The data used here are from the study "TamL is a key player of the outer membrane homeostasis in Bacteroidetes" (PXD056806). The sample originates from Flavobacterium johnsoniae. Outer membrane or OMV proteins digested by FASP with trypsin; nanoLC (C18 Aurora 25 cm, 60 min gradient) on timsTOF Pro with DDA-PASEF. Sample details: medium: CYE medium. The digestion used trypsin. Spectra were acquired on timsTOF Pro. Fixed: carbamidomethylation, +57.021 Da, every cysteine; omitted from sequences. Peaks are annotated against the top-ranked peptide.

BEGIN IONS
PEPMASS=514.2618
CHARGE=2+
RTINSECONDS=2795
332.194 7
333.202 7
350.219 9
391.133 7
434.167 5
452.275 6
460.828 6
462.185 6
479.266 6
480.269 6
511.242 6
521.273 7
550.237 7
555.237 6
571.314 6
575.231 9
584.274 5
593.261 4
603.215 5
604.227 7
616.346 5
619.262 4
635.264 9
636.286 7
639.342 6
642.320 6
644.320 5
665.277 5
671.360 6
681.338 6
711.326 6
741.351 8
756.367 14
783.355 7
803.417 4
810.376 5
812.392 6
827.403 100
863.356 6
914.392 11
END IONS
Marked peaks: {"y3 +NAK": 332.194, "y4 +F": 479.266, "y5 +Y": 642.320, "y6 +N": 756.367, "y7 +A": 827.403, "b7": 810.376}
Proposed peptide: SIANYFNAK
Match probability: 99%
Competing matches: none close
Mods: none | Elemental formula: C47H70N12O14 | Precursor error: -4.3 ppm | Intensity explained: 39% | From protein: Two component transcriptional regulator, LytTR family (SAMN05444388_104357, A0A1M6UKU0) | Taxon: Flavobacterium johnsoniae | Order not fixed by the main ion series: S1-I2, A8-K9